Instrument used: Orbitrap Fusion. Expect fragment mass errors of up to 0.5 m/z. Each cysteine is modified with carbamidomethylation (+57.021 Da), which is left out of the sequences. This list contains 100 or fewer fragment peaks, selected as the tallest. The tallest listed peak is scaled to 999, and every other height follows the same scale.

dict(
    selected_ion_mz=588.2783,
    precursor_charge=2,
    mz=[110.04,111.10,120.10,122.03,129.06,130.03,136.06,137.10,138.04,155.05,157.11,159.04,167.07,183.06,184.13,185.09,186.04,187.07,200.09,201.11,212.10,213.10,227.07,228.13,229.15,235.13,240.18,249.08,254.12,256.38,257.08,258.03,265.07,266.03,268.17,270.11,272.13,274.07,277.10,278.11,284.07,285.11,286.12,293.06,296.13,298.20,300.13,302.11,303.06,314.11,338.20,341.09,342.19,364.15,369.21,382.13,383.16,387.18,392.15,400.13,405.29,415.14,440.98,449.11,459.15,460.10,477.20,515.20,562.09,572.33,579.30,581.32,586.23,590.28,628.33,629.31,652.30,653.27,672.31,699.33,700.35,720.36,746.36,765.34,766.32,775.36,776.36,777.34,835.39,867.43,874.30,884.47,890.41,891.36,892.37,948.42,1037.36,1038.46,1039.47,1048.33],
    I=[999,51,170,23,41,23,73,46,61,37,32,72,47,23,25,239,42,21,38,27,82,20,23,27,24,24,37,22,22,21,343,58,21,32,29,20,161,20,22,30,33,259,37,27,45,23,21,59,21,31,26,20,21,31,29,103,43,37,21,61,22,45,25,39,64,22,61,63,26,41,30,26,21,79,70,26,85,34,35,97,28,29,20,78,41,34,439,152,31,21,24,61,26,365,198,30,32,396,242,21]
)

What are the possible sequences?
1) HFDWLYER[Label:13C(6)15N(4)], 0.99

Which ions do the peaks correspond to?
[(185.09, "y1"), (314.11, "y2"), (477.20, "y3"), (590.28, "y4"), (776.36, "y5"), (891.36, "y6"), (1038.46, "y7"), (285.11, "b2"), (400.13, "b3"), (586.23, "b4"), (699.33, "b5"), (167.07, "y1-H2O"), (459.15, "y3-H2O"), (572.33, "y4-H2O"), (382.13, "b3-H2O"), (257.08, "a2"), (120.10, "imm(F)"), (136.06, "imm(Y)"), (159.04, "imm(W)"), (700.35, "b5 isotope"), (777.34, "y5 isotope"), (892.37, "y6 isotope"), (1039.47, "y7 isotope")]

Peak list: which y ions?
y1, y2, y3, y4, y5, y6 and y7.

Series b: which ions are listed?
b2, b3, b4 and b5.